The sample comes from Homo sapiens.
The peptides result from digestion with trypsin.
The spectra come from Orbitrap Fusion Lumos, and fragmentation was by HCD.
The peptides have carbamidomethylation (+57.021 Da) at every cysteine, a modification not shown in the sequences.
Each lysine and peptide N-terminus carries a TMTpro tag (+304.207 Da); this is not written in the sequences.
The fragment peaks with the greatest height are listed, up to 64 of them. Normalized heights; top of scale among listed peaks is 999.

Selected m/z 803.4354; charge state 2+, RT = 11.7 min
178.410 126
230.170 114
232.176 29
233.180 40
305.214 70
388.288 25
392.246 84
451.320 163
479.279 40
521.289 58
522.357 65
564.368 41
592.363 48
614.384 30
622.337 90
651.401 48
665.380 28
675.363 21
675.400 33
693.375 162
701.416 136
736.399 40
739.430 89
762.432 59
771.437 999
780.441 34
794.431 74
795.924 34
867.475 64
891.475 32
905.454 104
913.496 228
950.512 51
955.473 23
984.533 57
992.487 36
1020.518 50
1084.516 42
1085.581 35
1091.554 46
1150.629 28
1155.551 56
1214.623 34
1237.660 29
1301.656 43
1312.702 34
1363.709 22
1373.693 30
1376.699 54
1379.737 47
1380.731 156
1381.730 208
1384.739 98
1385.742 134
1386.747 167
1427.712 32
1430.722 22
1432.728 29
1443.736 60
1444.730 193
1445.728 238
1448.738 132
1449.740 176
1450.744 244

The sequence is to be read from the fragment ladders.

At charge 2+, a precursor m/z of 803.4354 gives a neutral mass of 1604.856 Da.

y series, C-terminal end first, starting from the mass of water plus a proton (19.018):
y1 451.320: +432.302 = K(+304.21)
y2 614.384: +163.064 = Y
y3 701.416: +87.032 = S
y5 913.496: +212.080 = a gap that may be D + P (this step gives no order)
y6 984.533: +71.037 = A
y7 1085.581: +101.048 = T
y8 1214.623: +129.042 = E
What remains between the final y ion and the whole peptide (MH+)? 391.24 = S with the terminal +304.21

b series, read from the N-terminus, starting from a proton (1.007):
b1 392.246: +391.239 = S with the terminal +304.21
b2 521.289: +129.043 = E
b3 622.337: +101.048 = T
b4 693.375: +71.038 = A
b6 905.454: +212.079 = a gap that may be D + P (this step gives no order)
b7 992.487: +87.033 = S
b8 1155.551: +163.064 = Y
Whole peptide (MH+, less water) minus the last b ion: 432.30 = K(+304.21)

So far the sequence reads SETA[212.079 Da]SYK, with masses in place of the unread parts.

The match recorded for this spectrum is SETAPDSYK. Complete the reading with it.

The gap of 212.079 is PD, calculated 212.080.
Whole peptide: calculated 1604.854 Da, measured 1604.856.

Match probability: 0.99
Peak assignments: 305.214 = tag ion | 392.246 = b1 | 451.320 = y1 | 521.289 = b2 | 614.384 = y2 | 622.337 = b3 | 665.380 = a4 | 675.363 = b4-H2O | 693.375 = b4 | 701.416 = y3 | 794.431 = prec-H2O 2+ | 905.454 = b6 | 913.496 = y5 | 984.533 = y6 | 992.487 = b7 | 1085.581 = y7 | 1155.551 = b8 | 1214.623 = y8